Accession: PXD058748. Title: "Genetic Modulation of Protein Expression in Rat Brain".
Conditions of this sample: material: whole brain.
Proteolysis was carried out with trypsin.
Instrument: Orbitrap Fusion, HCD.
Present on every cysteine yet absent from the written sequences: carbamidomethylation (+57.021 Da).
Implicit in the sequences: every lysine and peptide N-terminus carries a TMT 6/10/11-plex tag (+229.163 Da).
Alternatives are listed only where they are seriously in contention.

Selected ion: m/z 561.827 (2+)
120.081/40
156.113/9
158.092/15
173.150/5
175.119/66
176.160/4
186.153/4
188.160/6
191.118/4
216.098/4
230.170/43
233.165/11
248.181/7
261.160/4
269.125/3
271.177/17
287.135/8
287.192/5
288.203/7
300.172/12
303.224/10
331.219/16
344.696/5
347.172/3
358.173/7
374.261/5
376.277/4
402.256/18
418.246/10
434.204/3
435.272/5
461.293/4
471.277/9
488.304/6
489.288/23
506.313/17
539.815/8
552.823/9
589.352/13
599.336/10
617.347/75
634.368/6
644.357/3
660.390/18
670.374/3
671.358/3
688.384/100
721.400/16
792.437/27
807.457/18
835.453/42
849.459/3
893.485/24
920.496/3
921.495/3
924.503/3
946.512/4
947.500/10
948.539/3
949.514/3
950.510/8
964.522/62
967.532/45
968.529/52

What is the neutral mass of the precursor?
1121.639 Da, found by subtracting 1.00728 from the m/z and multiplying the difference by 2.

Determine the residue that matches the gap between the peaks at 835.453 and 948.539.
It works out to 113.086, which fits leucine or isoleucine (L/I) (residue mass 113.084).

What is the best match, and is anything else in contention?
IYQSNLR
Est. probability: 0.85
Next best: something else - 0.15

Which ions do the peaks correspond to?
158.09 [y1-NH3]; 175.12 [y1]; 230.17 [cleaved tag]; 271.18 [y2-NH3]; 288.20 [y2]; 300.17 [y5-H2O^2]; 488.30 [b2-H2O]; 489.29 [y4]; 506.31 [b2]; 552.82 [precursor-H2O^2]; 599.34 [y5-H2O]; 617.35 [y5]; 634.37 [b3]; 721.40 [b4]; 807.46 [a5]; 835.45 [b5]; 948.54 [b6]

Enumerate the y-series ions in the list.
y1, y2, y4 and y5.

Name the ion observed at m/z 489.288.
The annotation at m/z 489.288 is y4, which stands for the last 4 residues (SNLR), charge 1+.

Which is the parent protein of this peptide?
Ubiquitin carboxyl-terminal hydrolase (Usp26, D4A5S1), residues 101 to 107.